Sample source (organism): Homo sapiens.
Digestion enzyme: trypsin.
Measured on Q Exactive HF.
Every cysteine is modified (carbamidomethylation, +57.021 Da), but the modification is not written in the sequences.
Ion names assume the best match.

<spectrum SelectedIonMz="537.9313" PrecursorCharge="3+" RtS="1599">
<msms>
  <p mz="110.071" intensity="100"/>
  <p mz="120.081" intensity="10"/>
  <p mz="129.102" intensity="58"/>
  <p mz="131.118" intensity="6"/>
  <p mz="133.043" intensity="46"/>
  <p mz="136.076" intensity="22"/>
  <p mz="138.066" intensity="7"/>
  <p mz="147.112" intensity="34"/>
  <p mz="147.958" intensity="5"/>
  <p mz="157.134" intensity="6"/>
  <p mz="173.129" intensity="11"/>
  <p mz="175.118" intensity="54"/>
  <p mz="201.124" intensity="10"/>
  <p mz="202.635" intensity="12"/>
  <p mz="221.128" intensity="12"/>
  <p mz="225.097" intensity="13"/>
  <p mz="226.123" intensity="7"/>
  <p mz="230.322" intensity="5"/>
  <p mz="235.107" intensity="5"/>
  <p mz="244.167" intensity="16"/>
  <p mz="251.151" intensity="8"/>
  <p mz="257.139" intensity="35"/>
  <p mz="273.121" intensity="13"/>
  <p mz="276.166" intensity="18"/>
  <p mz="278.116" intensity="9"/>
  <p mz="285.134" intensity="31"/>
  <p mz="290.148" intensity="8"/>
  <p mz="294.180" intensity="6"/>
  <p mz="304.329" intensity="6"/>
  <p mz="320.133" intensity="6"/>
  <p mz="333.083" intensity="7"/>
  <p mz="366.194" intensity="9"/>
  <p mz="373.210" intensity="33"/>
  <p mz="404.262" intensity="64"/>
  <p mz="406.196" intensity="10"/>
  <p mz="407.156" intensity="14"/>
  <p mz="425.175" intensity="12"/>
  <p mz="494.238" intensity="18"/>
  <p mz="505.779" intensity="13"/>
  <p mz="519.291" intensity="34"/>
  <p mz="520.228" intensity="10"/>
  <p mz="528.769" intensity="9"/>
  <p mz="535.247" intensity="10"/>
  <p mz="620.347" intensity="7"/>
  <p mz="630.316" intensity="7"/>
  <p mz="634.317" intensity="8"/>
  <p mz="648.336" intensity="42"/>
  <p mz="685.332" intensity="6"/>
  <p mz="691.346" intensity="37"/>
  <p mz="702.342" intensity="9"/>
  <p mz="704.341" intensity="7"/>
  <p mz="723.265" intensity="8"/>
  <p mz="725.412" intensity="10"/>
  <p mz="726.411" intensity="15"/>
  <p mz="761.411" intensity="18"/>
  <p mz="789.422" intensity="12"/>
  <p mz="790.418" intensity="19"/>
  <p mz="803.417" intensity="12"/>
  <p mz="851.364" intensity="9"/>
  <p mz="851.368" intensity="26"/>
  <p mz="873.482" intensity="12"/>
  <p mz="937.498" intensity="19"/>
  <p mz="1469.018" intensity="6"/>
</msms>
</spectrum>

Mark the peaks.
147.112 is y1+, 404.262 is y3+, 202.635 is y3++, 519.291 is y4+, 634.317 is y5+, 691.346 is y6+, 851.368 is y7+, 685.332 is y11++, 535.247 is b4+, 648.336 is b5+, 761.411 is b6+, 129.102 is y1-H2O+, 226.123 is b2-NH3+, 630.316 is b5-H2O+, 406.196 is internal YEL, 407.156 is internal NYE, 133.043 is immonium C(cam), 136.076 is immonium Y

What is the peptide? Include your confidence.
KNYELLCGDN[Deamidated]TRK 0.99